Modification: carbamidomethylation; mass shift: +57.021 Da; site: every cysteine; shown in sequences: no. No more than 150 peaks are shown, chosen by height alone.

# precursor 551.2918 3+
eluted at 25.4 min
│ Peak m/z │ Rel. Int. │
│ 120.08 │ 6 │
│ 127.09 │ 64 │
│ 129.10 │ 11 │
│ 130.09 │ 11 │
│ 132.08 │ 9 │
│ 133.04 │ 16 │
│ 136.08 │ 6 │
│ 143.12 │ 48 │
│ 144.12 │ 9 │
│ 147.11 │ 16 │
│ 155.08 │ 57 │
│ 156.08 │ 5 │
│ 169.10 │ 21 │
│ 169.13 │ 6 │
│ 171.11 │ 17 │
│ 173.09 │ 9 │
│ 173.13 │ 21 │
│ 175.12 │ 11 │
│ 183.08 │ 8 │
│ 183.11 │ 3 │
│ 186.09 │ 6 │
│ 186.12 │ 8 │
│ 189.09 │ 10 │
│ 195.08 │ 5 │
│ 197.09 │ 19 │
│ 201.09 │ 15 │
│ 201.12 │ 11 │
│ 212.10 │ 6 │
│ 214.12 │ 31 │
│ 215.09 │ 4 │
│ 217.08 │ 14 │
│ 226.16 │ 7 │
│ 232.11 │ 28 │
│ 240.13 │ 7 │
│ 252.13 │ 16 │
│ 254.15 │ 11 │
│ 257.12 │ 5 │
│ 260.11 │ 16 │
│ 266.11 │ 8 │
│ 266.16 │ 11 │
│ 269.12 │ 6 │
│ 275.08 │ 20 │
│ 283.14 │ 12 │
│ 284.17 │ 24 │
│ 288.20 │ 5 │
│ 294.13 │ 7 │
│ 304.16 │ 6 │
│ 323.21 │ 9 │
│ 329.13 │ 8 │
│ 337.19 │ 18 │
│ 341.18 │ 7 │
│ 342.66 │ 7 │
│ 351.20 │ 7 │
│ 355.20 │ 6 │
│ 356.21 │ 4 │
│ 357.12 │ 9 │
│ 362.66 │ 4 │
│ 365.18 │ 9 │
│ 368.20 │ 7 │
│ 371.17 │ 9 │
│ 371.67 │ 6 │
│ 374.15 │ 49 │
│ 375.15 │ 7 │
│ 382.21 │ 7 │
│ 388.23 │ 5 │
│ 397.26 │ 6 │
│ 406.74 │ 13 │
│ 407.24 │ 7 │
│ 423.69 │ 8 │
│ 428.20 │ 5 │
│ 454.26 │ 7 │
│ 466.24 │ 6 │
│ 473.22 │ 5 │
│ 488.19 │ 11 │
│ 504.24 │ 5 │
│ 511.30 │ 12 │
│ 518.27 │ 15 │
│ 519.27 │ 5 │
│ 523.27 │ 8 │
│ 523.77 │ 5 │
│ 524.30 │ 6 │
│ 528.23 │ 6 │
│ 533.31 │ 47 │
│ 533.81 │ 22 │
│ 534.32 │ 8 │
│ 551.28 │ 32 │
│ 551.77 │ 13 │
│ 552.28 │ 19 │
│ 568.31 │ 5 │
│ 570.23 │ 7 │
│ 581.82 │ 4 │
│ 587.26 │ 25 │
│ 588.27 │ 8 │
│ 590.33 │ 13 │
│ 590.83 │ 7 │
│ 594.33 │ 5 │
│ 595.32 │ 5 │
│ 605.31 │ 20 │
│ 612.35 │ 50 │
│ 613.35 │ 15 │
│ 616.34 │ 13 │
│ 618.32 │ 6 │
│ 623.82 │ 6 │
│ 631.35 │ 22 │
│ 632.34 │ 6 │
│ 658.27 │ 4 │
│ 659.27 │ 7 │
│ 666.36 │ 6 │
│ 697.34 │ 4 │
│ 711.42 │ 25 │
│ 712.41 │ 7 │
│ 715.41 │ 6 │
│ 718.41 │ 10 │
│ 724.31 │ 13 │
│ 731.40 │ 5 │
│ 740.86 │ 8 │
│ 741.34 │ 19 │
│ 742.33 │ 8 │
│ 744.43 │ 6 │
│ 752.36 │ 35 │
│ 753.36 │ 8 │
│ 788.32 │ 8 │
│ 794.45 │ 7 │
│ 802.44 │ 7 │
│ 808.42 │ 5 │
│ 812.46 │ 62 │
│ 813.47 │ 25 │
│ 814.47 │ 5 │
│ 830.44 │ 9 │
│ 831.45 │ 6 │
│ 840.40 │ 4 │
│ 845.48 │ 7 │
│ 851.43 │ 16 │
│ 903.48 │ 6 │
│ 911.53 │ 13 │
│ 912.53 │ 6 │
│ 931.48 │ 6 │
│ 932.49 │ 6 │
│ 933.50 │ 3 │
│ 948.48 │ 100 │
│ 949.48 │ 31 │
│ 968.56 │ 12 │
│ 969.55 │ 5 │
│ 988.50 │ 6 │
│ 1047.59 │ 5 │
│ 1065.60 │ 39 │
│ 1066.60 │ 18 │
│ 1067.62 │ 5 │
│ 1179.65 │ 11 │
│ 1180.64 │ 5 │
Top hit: VNCVNPGVTVTNLHK
Confidence: 99%
Modifications: only the fixed ones | Monoisotopic mass: 1650.8512 Da | Precursor error: +1.4 ppm | Backbone bonds with an ion: 14 of 14 | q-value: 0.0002 | Protein's organism: Psylliodes chrysocephalus | Order not shown by the fragments: none
Fragment matches:
y1-H2O 129.10
y1-NH3 130.09
imm. C(cam) 133.04
y1 147.11
a2 186.12
b2-NH3 197.09
b2 214.12
int(PGV) 254.15
y2-H2O 266.16
int(NPG) 269.12
y2 284.17
int(PGVT) 355.20
y6++ 356.21
b3-NH3 357.12
int(VNPG) 368.20
b3 374.15
b3 13C 375.15
y3 397.26
y7++ 406.74
y7++ 13C 407.24
int(TNLH) 466.24
b4 473.22
int(NCVN) 488.19
y4 511.30
y14+++ 518.27
y10-H2O++ 524.30
y10++ 533.31
y10++ 13C 533.81
b5-NH3 570.23
y11-NH3++ 581.82
b5 587.26
b5 13C 588.27
y11++ 590.33
y11++ 13C 590.83
y5-H2O 594.33
y5-NH3 595.32
y5 612.35
y5 13C 613.35
y12-NH3++ 631.35
y6 711.42
b7-NH3 724.31
b7 741.34
y7-H2O 794.45
y7 812.46
y7 13C 813.47
y7 13C2 814.47
b8 840.40
y8 911.53
y8 13C 912.53
y9 968.56
y10-H2O 1047.59
y10 1065.60
y10 13C 1066.60
y11 1179.65

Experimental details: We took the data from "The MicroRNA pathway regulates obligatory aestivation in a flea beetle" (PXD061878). Organism: Psylliodes chrysocephalus. Conditions of this sample: material: whole body, adult females (pool of 4). The sample was digested using trypsin. Run on Q Exactive, fragmented with HCD.